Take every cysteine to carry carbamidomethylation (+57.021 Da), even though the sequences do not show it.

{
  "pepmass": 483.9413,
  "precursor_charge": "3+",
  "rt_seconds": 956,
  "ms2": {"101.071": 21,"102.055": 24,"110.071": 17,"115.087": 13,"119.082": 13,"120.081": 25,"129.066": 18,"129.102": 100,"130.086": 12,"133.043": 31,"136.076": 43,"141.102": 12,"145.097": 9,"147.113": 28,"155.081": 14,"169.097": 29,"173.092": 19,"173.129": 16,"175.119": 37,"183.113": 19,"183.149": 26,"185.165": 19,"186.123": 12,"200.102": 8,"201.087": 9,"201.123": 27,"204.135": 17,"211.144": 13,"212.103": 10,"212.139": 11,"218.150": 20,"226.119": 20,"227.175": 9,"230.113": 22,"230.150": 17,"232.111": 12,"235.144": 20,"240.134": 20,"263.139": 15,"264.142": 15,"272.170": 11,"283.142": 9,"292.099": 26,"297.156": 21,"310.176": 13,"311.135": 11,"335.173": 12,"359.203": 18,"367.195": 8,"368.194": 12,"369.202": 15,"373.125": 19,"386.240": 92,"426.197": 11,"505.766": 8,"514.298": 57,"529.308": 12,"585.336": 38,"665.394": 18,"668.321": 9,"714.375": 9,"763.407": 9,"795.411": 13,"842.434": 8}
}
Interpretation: TKPLPAGAEAGAPAAK
Conf.: 0.99
Alternatives: none
Mods: none
Theoretical neutral mass: 1448.7987 Da
Error: +2.3 ppm
Bonds covered: 11 of 15
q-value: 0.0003
Source protein: Protein dpy-30 homolog (CHLRE_06g279100v5, A8J1X7)
Precursor neutral mass: 1448.802 Da
Termini: one end was not made by the enzyme
Fragment annotation:
129.10  y1-H2O
386.24  y4
514.30  y6
585.34  y7
147.11  y1
201.12  y2-NH3
102.06  immonium E
297.16  internal PAGA
240.13  internal APA
226.12  internal PAG
218.15  y2
665.39  b7
230.15  b2
310.18  b3-NH3
130.09  y1-NH3
426.20  internal PAGAE
212.14  b2-H2O
145.10  y3++
714.38  y8
200.10  internal AGA
842.43  y10
505.77  y12++

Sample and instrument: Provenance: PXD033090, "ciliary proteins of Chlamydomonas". Species: Chlamydomonas reinhardtii. Recorded for this sample: strain: 21gr (CC-1690, mt+); genotype: wild type; material: cilia. Proteolytic enzyme: trypsin. The mass spectrometer used was Q Exactive HF, with HCD as the fragmentation method.